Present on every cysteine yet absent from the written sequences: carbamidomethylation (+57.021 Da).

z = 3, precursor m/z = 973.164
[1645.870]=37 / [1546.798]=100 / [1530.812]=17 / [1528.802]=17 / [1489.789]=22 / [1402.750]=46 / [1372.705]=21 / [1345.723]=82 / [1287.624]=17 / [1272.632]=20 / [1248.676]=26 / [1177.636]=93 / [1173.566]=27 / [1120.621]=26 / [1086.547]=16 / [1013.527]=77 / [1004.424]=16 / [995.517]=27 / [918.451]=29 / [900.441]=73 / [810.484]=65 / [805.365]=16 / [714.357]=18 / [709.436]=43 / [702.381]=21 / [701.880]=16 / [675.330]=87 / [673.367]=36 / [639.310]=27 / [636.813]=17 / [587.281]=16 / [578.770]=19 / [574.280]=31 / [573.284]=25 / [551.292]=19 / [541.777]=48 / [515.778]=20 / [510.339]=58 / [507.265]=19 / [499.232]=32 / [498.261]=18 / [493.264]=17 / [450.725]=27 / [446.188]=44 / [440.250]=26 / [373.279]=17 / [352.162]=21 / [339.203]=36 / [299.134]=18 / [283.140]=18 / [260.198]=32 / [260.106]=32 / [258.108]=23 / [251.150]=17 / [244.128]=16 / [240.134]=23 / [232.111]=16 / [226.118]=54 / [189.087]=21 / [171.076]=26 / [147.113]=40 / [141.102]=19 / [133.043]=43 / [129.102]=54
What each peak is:
ion	m/z
y1	147.113
y2	260.198
y3	373.279
y4	510.339
y6	709.436
y7	810.484
y9	1120.621
y10	1177.636
y11	1248.676
y12	1345.723
y12++	673.367
y13	1402.750
y13++	701.880
y14	1489.789
y15	1546.798
y16	1645.870
b2	189.087
b4	446.188
b5	574.280
b6	675.330
b8	900.441
b8++	450.725
b9	1013.527
b9++	507.265
b10	1173.566
b10++	587.281
b11	1272.632
b11++	636.813
y1-H2O	129.102
y15-H2O	1528.802
b2-H2O	171.076
b3-H2O	299.134
b9-H2O	995.517
b9-H2O++	498.261
b10-NH3++	578.770
int. PQ	226.118
int. CV-CO	232.111
int. VGS	244.128
int. HL	251.150
int. QE	258.108
int. CV	260.106
int. GPAG	283.140
int. PQI	339.203
int. TPQI	440.250
int. PQIC	499.232
imm(C(cam))	133.043
y13++ isotope	702.381
Suggested sequence: STQEKTPQICVVGSGPAGFYTAQHLLK, 0.99
Chemical formula: C129H205N35O40S
Bond coverage: 21 of 26

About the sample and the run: The material is from Homo sapiens. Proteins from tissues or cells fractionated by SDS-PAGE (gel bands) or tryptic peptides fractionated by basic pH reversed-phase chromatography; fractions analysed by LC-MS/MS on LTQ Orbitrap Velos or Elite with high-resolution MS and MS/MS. Sample conditions: clinical group: histologically normal; time: fetal; material: ovary; extract: basic reversed-phase peptide fractionation; method: basic reversed-phase fractionation, LTQ Orbitrap Elite; fraction: 13. Fragmentation was done with HCD.